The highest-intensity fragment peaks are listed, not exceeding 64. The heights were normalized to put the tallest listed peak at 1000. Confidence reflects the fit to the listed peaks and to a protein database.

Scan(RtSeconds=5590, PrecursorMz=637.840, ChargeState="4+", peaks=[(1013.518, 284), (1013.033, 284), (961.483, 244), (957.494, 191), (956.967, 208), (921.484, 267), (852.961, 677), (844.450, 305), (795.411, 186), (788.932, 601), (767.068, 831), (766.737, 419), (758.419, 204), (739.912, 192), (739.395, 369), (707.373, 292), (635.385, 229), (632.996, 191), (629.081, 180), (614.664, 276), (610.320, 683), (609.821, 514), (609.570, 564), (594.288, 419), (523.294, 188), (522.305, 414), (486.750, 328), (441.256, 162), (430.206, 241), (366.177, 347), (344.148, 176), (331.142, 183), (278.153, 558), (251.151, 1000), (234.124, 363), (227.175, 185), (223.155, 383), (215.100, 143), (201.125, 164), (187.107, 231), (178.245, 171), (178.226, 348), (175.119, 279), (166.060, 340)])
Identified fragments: {"a2": 223.16, "b2": 251.15, "y2": 278.15, "internal DVE": 344.15, "b3": 366.18, "b8²⁺": 486.75, "b5": 594.29, "y21⁴⁺": 609.57, "y21⁴⁺ 13C": 609.82, "y16³⁺": 614.66, "b17³⁺": 633.00, "b6": 707.37, "y13²⁺": 739.40, "y20³⁺": 766.74, "y20³⁺ 13C": 767.07, "y14²⁺": 788.93, "y15-NH3²⁺": 844.45, "y15²⁺": 852.96, "y16²⁺": 921.48, "b18²⁺": 1013.03}
ID: LHDVELHQVAERVEALGQFVMK, 0.90
Modifications: none
Theoretical neutral mass: 2547.3268 Da
Matched intensity: 59%
From protein: Guanine nucleotide-binding protein subunit beta-5 (Gnb5, P62881)
Residues: 75-96

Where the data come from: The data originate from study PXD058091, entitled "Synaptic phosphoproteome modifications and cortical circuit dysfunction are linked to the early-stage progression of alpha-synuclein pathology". The sample originates from Mus musculus. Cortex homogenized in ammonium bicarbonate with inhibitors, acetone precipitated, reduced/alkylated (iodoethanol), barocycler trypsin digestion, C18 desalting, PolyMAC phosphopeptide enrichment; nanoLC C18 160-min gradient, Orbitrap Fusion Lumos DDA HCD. Recorded for this sample: strain: C57; material: sensorimotor cortex homogenate; treatment: alpha-synuclein preformed fibrils; time: 3 months post-injection; extract: phosphopeptide enrichment (PolyMAC). enzyme=trypsin. MS instrument: Orbitrap Fusion Lumos | fragmentation: HCD.